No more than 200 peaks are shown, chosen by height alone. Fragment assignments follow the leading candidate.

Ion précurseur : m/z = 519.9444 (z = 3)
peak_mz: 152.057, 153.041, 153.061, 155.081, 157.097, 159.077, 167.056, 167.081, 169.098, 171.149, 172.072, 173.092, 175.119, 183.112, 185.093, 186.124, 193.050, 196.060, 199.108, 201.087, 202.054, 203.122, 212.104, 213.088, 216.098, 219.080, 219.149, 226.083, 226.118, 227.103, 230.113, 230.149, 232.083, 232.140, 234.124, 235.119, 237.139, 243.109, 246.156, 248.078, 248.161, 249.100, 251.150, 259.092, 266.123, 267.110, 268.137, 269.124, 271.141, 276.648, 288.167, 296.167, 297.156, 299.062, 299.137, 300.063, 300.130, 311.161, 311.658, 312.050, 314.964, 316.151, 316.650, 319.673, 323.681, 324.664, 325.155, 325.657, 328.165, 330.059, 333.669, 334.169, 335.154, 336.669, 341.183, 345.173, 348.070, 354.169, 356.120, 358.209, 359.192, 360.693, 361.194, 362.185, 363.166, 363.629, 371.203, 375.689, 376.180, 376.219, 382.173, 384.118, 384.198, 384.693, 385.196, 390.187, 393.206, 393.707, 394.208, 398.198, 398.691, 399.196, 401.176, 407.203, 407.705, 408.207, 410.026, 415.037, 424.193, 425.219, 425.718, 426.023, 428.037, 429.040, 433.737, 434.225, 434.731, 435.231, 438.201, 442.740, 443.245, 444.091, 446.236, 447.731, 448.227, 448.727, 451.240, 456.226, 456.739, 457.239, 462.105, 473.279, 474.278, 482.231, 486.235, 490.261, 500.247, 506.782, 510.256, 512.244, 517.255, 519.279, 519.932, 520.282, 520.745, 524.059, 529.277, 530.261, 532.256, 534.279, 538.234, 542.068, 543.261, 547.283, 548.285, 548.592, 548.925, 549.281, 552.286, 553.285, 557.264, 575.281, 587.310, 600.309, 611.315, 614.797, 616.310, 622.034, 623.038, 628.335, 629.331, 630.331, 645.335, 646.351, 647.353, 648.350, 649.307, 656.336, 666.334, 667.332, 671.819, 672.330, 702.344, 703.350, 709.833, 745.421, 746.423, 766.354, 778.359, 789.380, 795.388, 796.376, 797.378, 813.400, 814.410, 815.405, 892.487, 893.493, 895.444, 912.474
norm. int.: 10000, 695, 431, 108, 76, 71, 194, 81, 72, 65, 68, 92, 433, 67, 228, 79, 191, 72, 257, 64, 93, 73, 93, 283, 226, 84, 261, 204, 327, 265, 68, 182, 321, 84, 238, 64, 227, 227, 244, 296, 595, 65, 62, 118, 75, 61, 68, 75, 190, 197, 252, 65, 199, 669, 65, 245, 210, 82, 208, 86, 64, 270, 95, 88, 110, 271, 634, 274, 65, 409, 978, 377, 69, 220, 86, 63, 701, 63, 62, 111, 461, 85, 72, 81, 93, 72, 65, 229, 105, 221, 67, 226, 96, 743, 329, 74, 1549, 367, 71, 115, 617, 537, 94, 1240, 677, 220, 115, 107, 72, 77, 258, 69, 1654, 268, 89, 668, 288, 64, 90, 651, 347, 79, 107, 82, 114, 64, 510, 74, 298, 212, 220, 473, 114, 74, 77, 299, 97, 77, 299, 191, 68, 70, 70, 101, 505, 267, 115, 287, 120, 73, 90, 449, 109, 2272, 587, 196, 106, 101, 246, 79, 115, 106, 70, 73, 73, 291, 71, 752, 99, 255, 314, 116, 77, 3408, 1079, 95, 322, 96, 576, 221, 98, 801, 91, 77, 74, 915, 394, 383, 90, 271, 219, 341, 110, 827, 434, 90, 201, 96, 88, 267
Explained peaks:
b2-NH3: 169.098
b2: 186.124
y2-H2O: 230.149
y2: 248.161
b5-NH3²⁺: 268.137
internal VGN: 271.141
b5²⁺: 276.648
b3-NH3: 297.156
internal GNQ: 300.130
y6²⁺: 323.681
b6-H2O²⁺: 324.664
b6-NH3²⁺: 325.155
b6-NH3²⁺ 13C: 325.657
b6²⁺: 333.669
b6²⁺ 13C: 334.169
y3-H2O: 358.209
y3-NH3: 359.192
internal TNF: 363.166
y3: 376.219
b7-H2O²⁺: 398.198
b7-NH3²⁺: 398.691
internal VGNQ: 399.196
internal GNQT: 401.176
b7²⁺: 407.203
b7²⁺ 13C: 407.705
b7²⁺ 13C2: 408.207
internal GQHT: 424.193
b8-H2O²⁺: 447.731
b8-NH3²⁺: 448.227
b8-NH3²⁺ 13C: 448.727
b4: 451.240
b8²⁺: 456.739
b8²⁺ 13C: 457.239
y4: 490.261
y5-H2O: 529.277
y5-NH3: 530.261
b5-H2O: 534.279
y5: 547.283
y5 13C: 548.285
b5: 552.286
b5 13C: 553.285
y6-H2O: 628.335
y6-NH3: 629.331
y6-NH3 13C: 630.331
y6: 646.351
y6 13C: 647.353
b6-NH3: 649.307
b6: 666.334
b6 13C: 667.332
y7: 745.421
y7 13C: 746.423
b7-H2O: 795.388
b7-NH3: 796.376
b7-NH3 13C: 797.378
b7: 813.400
b7 13C: 814.410
y8: 892.487
y8 13C: 893.493
b8-NH3: 895.444
b8: 912.474
Match: KGQHTNFVVGNQTK (prob. 0.99)
Mods: none; Chemical formula: C67H108N22O21; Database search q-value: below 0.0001; Protein: Helicase ATP-binding domain-containing protein (SPO1233, Q5LU25); Taxon: Ruegeria pomeroyi; Neutral mass: 1556.811 Da; Order not fixed by the main ion series: K1-G2, Q3-H4, T13-K14

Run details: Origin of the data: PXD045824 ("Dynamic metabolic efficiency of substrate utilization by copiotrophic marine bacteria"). The study covers Alteromonas macleodii and Ruegeria pomeroyi DSS-3. Experimental condition: strain: DSS-3; material: cells; medium: glucose + acetate. Proteins were subjected to digestion with trypsin. Spectrometer: Orbitrap Fusion.